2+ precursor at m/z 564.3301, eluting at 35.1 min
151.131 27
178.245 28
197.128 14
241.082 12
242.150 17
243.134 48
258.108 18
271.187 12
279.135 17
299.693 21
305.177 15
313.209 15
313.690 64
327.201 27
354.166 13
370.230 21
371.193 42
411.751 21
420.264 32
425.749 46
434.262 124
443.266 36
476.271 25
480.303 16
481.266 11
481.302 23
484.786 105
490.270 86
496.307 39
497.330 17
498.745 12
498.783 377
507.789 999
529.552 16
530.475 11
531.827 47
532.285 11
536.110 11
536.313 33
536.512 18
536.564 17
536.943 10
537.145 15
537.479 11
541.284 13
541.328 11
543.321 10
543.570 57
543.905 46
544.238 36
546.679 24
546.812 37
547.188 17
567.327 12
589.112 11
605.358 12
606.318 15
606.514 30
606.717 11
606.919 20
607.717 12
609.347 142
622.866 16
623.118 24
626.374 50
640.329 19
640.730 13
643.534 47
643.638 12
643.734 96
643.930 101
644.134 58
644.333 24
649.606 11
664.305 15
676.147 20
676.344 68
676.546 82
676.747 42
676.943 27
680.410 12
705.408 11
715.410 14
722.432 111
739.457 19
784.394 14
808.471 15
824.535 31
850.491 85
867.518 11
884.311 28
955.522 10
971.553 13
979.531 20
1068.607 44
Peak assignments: y_8 (971.553) | b_2 +RR (313.209) | b_4 +LA (497.330) | b_5 +E (626.374) | b_5 2+ (313.690) | b_6 +I (739.457) | b_6 2+ (370.230) | b_7 +Q (867.518) | b_7 2+ (434.262) | b_8 2+ +E (498.783) | y_2-H2O (243.134) | y_3-H2O (371.193) | b_4-NH3 (480.303) | b_5-NH3 (609.347) | b_5-NH3 2+ (305.177) | b_6-NH3 (722.432) | b_7-NH3 (850.491) | b_7-NH3 2+ (425.749) | b_8-NH3 (979.531) | b_8-NH3 2+ (490.270)
Match: RRLAEIQEL
Probability correct: 55%
Runners-up: RLRAEIQEL, probability 45%
The fragments do not clearly separate these candidates.

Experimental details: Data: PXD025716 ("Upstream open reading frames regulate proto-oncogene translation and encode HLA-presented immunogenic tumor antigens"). Sample species: Homo sapiens. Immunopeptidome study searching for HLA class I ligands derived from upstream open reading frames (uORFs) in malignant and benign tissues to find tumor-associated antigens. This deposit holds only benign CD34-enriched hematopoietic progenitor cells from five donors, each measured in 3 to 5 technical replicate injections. HLA class I immunoaffinity purification with pan-HLA antibody W6/32 from CD34-enriched progenitor cells; peptides separated on 25 cm PepMap nano-LC column, 90 min gradient, Orbitrap Fusion Lumos, data-dependent top-speed CID, m/z 400–650. Experimental condition: material: CD34-enriched hematopoietic progenitor cells from mobilized blood; clinical group: benign (no hematological malignancy); extract: HLA class I peptides (W6/32 immunoaffinity); method: nano-LC-MS/MS, Orbitrap Fusion Lumos, CID, positive. Which protease was used? None; the peptides were measured undigested. Fragmentation by CID.